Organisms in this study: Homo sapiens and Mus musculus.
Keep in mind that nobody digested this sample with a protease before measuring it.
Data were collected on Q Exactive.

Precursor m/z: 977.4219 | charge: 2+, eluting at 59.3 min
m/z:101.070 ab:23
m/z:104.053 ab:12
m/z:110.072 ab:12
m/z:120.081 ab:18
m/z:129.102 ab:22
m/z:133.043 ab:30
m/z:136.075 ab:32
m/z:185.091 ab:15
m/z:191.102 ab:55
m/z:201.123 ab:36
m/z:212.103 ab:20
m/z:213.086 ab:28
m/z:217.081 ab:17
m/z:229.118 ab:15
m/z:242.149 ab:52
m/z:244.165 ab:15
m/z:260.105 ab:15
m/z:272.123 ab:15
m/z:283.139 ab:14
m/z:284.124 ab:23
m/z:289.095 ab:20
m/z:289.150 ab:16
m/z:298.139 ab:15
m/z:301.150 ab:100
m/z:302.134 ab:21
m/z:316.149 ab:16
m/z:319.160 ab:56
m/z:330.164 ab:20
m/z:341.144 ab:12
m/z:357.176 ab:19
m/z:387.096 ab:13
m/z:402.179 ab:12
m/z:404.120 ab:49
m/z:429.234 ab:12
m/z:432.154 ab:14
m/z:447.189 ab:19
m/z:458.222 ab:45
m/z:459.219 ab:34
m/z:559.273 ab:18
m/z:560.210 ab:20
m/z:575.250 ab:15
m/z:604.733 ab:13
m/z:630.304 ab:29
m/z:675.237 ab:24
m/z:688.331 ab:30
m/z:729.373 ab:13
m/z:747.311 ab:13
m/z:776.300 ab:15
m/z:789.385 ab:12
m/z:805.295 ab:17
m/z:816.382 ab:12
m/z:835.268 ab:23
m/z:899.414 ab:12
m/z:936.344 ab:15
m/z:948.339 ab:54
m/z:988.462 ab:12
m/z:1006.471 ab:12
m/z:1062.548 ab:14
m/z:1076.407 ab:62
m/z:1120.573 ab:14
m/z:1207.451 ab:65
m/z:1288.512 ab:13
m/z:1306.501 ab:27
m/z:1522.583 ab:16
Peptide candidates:
1. GDVC[Carbamidomethyl]QDC[Carbamidomethyl]IQMVTDIQTA - almost certain, 99%
Calculated monoisotopic mass: 1952.8278 Da | Precursor error: +0.7 ppm | Share of listed intensity explained: 69% | Cleavages seen: 12 of 16 | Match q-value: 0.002 | Protein match: Prosaposin (PSAP, P07602) | Organism: Homo sapiens
Peak labels:
immonium Q	101.070
immonium M	104.053
immonium C(cam)	133.043
y2	191.102
internal VT	201.123
internal TD	217.081
internal DI	229.118
internal IQ	242.149
internal VC[Carbamidomethyl]	260.105
b3	272.123
internal C[Carbamidomethyl]Q	289.095
internal VTD-H2O	298.139
y3-H2O	301.150
y3-NH3	302.134
internal VTD	316.149
y3	319.160
internal TDI	330.164
internal DIQ	357.176
internal C[Carbamidomethyl]IQ	402.179
internal C[Carbamidomethyl]QD	404.120
internal VTDI	429.234
b4	432.154
internal MVTD	447.189
internal TDIQ	458.222
b5	560.210
y6-H2O	630.304
b6	675.237
y7-H2O	729.373
b7	835.268
b8	948.339
y9-H2O	988.462
y9	1006.471
b9	1076.407
b10	1207.451
b11-H2O	1288.512
b11	1306.501
b13	1522.583